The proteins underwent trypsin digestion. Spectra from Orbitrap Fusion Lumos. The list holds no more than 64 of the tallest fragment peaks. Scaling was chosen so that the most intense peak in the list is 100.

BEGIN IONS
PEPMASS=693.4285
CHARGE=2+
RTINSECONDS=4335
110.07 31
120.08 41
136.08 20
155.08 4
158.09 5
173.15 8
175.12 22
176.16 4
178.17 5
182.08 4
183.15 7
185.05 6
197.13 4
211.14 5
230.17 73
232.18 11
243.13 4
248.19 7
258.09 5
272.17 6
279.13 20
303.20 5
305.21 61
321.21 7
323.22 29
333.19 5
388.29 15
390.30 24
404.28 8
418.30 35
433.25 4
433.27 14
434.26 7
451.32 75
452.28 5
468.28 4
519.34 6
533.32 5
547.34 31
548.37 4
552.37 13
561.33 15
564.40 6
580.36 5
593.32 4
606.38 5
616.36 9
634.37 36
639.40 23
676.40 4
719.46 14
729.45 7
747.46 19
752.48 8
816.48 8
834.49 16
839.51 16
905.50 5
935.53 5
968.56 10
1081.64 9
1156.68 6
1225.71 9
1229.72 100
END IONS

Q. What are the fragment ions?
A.
451.32 → y1
552.37 → y2
639.40 → y3
752.48 → y4
839.51 → y5
968.56 → y6
418.30 → b1
547.34 → b2
634.37 → b3
747.46 → b4
834.49 → b5
935.53 → b6
616.36 → b3-H2O
729.45 → b4-H2O
816.48 → b5-H2O
390.30 → a1
519.34 → a2
606.38 → a3
719.46 → a4
305.21 → tag ion

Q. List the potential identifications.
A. [TMTpro]-LESLSTK[TMTpro] (confidence 99%)

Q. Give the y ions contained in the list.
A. y1, y2, y3, y4, y5 and y6.

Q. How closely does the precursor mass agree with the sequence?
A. The calculated m/z is 693.4284, so the error is +0.1 ppm.